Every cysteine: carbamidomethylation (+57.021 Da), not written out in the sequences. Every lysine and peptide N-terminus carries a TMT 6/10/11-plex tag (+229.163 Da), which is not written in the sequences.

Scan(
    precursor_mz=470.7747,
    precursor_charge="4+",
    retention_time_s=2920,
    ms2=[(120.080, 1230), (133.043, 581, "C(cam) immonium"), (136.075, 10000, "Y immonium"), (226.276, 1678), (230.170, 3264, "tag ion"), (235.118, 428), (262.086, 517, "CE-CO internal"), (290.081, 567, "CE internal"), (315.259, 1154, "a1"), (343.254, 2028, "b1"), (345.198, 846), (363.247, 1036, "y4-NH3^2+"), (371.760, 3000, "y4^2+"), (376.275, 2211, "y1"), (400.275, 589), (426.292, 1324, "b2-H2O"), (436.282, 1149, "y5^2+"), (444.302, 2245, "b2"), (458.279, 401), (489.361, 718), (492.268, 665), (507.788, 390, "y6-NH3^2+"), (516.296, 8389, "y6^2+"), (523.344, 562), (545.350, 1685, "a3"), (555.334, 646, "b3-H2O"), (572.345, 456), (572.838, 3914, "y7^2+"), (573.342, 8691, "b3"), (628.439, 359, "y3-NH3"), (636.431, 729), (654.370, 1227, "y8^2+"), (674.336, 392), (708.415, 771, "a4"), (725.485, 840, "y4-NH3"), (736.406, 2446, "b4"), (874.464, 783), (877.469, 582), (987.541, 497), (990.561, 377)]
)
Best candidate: ITEYLCEPLRK
P(correct): 98%
Formula: C79[13C]8H144N18[15N]2O23S | Calculated mass: 1879.0643 Da | Backbone bonds with an ion: 8 of 10 | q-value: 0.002

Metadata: Sample organism: Homo sapiens. Experimental condition: strain: SaOS-2; material: osteosarcoma cells; tmt mix: MST4 overexpression and empty vector control, three replicates each. Proteins were subjected to digestion with trypsin. The measurements used Orbitrap Fusion as the mass spectrometer and HCD for fragmentation.